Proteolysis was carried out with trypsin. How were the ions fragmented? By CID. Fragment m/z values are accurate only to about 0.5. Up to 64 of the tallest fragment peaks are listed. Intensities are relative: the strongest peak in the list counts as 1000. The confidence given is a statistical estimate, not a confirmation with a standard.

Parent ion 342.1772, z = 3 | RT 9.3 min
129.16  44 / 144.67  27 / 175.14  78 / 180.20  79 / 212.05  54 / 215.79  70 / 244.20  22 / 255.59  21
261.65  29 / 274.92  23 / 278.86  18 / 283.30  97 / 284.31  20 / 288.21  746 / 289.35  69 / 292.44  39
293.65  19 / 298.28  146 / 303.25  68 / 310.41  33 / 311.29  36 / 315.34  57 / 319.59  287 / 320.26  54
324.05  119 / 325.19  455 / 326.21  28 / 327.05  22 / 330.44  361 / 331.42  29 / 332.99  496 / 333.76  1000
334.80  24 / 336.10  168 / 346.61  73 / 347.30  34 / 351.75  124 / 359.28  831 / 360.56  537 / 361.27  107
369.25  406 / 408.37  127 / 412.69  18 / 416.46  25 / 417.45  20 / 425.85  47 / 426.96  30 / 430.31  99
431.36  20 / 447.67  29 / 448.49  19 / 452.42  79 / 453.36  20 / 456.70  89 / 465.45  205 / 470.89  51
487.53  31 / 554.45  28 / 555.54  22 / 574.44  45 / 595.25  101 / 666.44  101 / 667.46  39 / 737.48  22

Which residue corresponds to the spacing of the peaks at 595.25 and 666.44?
For a gap of 71.19, the match is alanine (A), with residue mass 71.04.

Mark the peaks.
y_1+ 175.14 | y_4++ 215.79 | y_2+ 288.21 | b_5++ 298.28 | y_6++ 330.44 | b_6++ 333.76 | p-H2O+++ 336.10 | y_3+ 359.28 | b_7++ 369.25 | b_8++ 425.85 | y_4+ 430.31 | y_4+ M+1 431.36 | b_5+ 595.25 | b_6+ 666.44 | b_6+ M+1 667.46 | b_7+ 737.48

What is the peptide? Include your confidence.
VHEDNAAIR
Match confidence: 95%

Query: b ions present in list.
b5, b6, b7 and b8.

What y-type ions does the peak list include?
y1, y2, y3, y4 and y6.

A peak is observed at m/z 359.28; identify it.
For m/z 359.28, the assignment is y_3+: the last 3 residues (AIR), charge 1+.